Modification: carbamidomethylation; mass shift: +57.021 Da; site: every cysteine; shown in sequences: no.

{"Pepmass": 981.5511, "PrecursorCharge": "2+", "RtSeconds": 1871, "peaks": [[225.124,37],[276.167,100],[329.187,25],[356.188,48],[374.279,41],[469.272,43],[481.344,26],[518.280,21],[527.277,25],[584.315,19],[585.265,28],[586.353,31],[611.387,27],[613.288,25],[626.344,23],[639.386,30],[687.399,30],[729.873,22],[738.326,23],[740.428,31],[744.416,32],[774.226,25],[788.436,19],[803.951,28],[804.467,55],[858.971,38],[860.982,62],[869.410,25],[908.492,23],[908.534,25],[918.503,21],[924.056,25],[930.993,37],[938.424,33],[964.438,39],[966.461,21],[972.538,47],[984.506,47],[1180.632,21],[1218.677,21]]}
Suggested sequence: LQNLGITDIHLGTPDKVK
Match confidence: 0.99
PTMs: none
Calculated monoisotopic mass: 1961.0946 Da
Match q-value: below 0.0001
Peak labels:
y16++ 860.98
b3 356.19
prec-H2O++ 972.54
b4 469.27
y3 374.28
b16++ 858.97
b2-NH3 225.12
y7 744.42
y5 586.35
b7 740.43
y6 687.40
b6 639.39
y15++ 803.95
a6 611.39
b17++ 908.49
b11 1218.68

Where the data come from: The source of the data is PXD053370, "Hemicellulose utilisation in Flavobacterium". The sample under study is from Flavobacterium sp. F52. Sample details: strain: DSM2064 (UW101); material: whole cells; medium: minimal A medium with xyloglucan. The sample was digested using trypsin. MS/MS acquired on Orbitrap Fusion.